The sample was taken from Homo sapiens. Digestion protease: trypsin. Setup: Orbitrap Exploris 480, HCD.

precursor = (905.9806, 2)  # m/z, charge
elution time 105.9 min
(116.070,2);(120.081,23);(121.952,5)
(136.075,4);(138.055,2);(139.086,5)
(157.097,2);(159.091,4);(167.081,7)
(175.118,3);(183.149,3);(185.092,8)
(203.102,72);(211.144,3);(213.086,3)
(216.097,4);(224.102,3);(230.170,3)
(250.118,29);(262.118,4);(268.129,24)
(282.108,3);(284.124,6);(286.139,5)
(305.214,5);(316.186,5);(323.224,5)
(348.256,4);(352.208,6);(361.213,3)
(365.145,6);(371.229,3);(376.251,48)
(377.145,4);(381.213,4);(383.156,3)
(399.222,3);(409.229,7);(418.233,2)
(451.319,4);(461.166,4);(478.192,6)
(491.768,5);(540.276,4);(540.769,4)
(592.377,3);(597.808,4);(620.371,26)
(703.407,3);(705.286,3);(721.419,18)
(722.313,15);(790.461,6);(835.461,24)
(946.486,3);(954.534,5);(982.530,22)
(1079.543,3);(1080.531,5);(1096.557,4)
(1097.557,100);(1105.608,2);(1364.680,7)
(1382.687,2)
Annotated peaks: 203.102 -> y2, 316.186 -> y3, 376.251 -> b1, 620.371 -> b3, 721.419 -> b4, 835.461 -> b5, 982.530 -> b6, 1097.557 -> b7, 1382.687 -> b10, 185.092 -> y2-H2O, 703.407 -> b4-H2O, 1079.543 -> b7-H2O, 1080.531 -> b7-NH3, 1364.680 -> b10-H2O, 348.256 -> a1, 592.377 -> a3, 954.534 -> a6, 183.149 -> int LP-CO, 211.144 -> int LP, 213.086 -> int DP, 216.097 -> int TN, 262.118 -> int NF, 268.129 -> int PST-H2O, 286.139 -> int PST, 377.145 -> int NFD, 399.222 -> int PSTL, 478.192 -> int TNFD, 722.313 -> int PFTNFD, 120.081 -> imm(F), 305.214 -> cleaved tag
First choice: (+304.21)-APFTNFDPSTLLPS (confidence 99%)
Formula: C78[13C]7H128N16[15N]2O25
Theoretical neutral mass: 1809.9474 Da
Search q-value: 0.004
From protein: Carbonic anhydrase 1 (CA1, P00915)
Protein's organism: Homo sapiens
Specificity: one end was not made by the enzyme
Order not fixed by the main ion series: P2-F3, P8-T10, P13-S14